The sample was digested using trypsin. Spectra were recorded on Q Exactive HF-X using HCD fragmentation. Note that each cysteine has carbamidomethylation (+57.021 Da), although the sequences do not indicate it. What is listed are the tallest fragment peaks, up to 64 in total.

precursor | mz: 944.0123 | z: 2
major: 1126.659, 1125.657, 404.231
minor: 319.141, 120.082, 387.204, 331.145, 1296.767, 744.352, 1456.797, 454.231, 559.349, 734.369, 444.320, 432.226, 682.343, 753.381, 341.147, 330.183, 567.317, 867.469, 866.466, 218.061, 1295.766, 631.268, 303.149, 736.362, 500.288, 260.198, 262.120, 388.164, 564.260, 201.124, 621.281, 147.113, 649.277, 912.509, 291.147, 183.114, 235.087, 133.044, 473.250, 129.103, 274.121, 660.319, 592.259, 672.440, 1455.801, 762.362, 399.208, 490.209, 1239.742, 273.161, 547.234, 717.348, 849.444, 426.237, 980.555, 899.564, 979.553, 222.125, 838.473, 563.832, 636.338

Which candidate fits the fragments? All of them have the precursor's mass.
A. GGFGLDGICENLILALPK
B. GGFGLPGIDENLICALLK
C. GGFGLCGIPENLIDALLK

C (GGFGLCGIPENLIDALLK).

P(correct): 0.99
Fragment annotation: {"1126.659": "y10 13C", "1125.657": "y10", "404.231": "a5", "319.141": "b4", "120.082": "immonium F", "331.145": "int GLC", "744.352": "b8-H2O", "454.231": "int IPEN", "559.349": "y5", "734.369": "a8", "444.320": "y4", "432.226": "b5", "682.343": "int PENLID", "341.147": "int PEN", "567.317": "int PENLI", "1295.766": "y12", "631.268": "b7-H2O", "260.198": "y2", "262.120": "b3", "388.164": "int GLCG", "564.260": "a6", "621.281": "a7", "147.113": "y1", "649.277": "b7", "291.147": "a4", "133.044": "immonium C(cam)", "129.103": "y1-H2O", "592.259": "b6", "672.440": "y6", "1455.801": "y13", "762.362": "b8", "899.564": "y8"}